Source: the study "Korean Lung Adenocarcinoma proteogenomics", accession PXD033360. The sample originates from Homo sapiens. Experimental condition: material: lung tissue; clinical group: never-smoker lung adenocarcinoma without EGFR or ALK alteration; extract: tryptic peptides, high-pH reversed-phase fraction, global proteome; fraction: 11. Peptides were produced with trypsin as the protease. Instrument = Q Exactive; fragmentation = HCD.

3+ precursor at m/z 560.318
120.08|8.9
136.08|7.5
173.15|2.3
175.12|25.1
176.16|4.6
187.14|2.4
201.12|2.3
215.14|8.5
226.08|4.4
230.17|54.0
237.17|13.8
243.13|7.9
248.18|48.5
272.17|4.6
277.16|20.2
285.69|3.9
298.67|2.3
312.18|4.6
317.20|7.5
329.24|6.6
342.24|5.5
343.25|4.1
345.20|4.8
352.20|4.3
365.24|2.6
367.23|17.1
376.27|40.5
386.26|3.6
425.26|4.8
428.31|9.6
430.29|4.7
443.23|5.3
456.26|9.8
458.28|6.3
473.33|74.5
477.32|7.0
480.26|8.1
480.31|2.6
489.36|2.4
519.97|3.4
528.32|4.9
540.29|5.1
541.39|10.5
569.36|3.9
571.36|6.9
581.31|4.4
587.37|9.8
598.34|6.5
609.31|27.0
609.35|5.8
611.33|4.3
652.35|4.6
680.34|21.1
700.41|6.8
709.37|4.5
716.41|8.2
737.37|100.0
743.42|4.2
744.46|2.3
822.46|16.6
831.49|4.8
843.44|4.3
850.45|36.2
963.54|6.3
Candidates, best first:
1. (+229.16)-SYEAGILENPK(+229.16), confident
Theoretical neutral mass: 1677.9343 Da; Cleavages seen: 10 of 10; Organism: Homo sapiens; Precursor neutral mass: 1677.932 Da; Order not shown by the fragments: none
Peak identities:
136.08	imm. Y
215.14	internal LE-CO
230.17	tag ion
237.17	y2^2
243.13	internal LE
317.20	b1
376.27	y1
473.33	y2
480.26	b2
569.36	y3-H2O
581.31	a3
587.37	y3
609.31	b3
652.35	a4
680.34	b4
709.37	a5
716.41	y4
737.37	b5
822.46	a6
850.45	b6
963.54	b7